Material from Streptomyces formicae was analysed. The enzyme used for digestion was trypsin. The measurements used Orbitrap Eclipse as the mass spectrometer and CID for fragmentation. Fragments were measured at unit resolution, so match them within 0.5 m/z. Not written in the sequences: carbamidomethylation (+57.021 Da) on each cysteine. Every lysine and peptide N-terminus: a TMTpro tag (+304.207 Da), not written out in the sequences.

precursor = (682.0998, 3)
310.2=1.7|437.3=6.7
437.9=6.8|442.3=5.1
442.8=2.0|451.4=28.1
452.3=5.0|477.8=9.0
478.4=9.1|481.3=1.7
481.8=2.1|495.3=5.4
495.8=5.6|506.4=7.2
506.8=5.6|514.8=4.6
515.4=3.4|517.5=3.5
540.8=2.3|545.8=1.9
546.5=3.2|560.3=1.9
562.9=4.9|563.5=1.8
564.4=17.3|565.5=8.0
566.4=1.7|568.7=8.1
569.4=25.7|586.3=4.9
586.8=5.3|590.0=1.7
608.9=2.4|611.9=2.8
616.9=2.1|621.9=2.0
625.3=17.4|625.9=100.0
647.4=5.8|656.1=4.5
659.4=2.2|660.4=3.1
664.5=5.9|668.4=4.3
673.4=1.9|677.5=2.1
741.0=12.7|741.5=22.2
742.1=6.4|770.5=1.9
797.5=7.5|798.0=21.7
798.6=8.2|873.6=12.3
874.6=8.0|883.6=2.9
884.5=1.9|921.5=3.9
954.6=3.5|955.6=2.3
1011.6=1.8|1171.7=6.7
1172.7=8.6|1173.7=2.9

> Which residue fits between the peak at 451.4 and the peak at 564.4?
Delta = 113.0; match: leucine or isoleucine (L/I) (residue mass 113.1).

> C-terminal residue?
The residue is lysine (K).

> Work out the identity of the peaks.
451.4	y1
452.3	y1 13C
477.8	b7^2
506.4	b8^2
564.4	y2
565.5	y2 13C
569.4	b3-17
625.9	b10-18^2
677.5	y3
741.0	b12^2
770.5	b5
797.5	b13^2
873.6	y5
874.6	y5 13C
883.6	b6
884.5	b6 13C
954.6	b7
955.6	b7 13C
1011.6	b8
1171.7	b9

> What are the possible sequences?
LAPALLAGCPVILK [99%]

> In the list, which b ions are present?
b5, b6, b7, b8, b9, b12 and b13.